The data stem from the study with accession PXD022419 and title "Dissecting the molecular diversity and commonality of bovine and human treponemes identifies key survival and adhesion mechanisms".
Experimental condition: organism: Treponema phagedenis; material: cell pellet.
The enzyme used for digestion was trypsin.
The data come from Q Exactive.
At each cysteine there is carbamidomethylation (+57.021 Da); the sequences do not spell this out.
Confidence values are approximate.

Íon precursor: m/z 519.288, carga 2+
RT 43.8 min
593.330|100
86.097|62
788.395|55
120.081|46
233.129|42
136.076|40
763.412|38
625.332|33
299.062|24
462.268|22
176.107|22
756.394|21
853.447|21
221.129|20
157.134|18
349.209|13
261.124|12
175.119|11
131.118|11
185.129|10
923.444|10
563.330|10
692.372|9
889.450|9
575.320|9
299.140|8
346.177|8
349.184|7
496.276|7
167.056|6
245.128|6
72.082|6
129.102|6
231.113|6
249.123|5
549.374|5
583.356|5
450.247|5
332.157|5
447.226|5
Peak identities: imm(L/I) = 86.097 | imm(F) = 120.081 | y1-H2O = 129.102 | imm(Y) = 136.076 | a2 = 157.134 | b2 = 185.129 | internal PY-CO = 233.129 | internal PF = 245.128 | internal PY = 261.124 | internal PFT = 346.177 | y3 = 349.209 | internal PFTT = 447.226 | y4 = 496.276 | y5-H2O = 575.320 | y5 = 593.330 | y6 = 756.394 | y7 = 853.447
Potential peptides:
  IAPYPFTTK (prob. 99%)
Molecular formula: C51H76N10O13
Theoretical neutral mass: 1036.5593 Da
Cleavages seen: 5 of 8
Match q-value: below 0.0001
Neutral mass: 1036.561 Da
Residues the ladder does not order: I1-A2, T7-K9
Apparently also in the isolation window: FTYYLSSR [z=2] - y1 = 175.119 | b2 = 249.123 | y3 = 349.184 | y4 = 462.268 | y5 = 625.332 | y6 = 788.395